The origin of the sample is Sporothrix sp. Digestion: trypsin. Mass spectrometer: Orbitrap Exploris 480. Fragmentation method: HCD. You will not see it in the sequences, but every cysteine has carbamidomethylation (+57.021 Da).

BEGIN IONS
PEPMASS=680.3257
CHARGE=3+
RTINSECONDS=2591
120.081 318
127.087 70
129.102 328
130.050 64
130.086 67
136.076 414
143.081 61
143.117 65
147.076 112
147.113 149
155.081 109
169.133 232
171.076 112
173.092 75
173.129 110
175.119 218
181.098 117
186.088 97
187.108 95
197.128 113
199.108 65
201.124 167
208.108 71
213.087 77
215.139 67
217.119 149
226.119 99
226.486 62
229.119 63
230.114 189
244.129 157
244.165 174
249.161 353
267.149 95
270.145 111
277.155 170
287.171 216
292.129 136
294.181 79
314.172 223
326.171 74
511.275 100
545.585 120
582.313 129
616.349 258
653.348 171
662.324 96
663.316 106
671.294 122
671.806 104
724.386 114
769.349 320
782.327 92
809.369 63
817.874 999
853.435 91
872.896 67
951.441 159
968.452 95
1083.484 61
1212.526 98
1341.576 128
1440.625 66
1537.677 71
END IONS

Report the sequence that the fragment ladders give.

The neutral mass calculated from the precursor m/z 680.3257 and charge 3+ is 2037.955 Da.

y ions in order from the C-terminus, measured from water plus a proton (19.018):
y1 175.119: +156.101 = R
y? 511.275: +336.156 = a gap (residues unknown)
y? 582.313: +71.038 = A
y? 653.348: +71.035 = A
y? 724.386: +71.038 = A
y? 853.435: +129.049 = E
y? 968.452: +115.017 = D
y? 1083.484: +115.032 = D
y? 1212.526: +129.042 = E
y? 1341.576: +129.050 = E
y? 1440.625: +99.049 = V
y? 1537.677: +97.052 = P
The last y ion falls 501.29 short of MH+, which corresponds to a gap (residues unknown)

The steps fix <gap 501.29>PVEEDDEAAA<gap 336.156>R, where a mass stands for residues that they leave open.

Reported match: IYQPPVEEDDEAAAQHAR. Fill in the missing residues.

501.29 Da is IYQP, whose residues add up to 501.259.
336.156 Da is QHA, whose residues add up to 336.155.
Whole peptide: calculated 2037.939 Da, measured 2037.955.

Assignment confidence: 90%
Explained peaks:
Y immonium: 136.076
int. AA: 143.081
int. PV-CO: 169.133
y1: 175.119
int. PV: 197.128
int. VE-CO: 201.124
int. QP: 226.119
int. VE: 229.119
a2: 249.161
b2: 277.155
int. YQ: 292.129
int. PPV: 294.181
int. PVE: 326.171
y4: 511.275
y15(3+): 545.585
y5: 582.313
y6: 653.348
y12(2+): 671.294
y7: 724.386
y14(2+): 769.349
y15-NH3(2+): 809.369
y15(2+): 817.874
y8: 853.435
y16-H2O(2+): 872.896
y9: 968.452
y10: 1083.484
y11: 1212.526
y12: 1341.576
y13: 1440.625
y14: 1537.677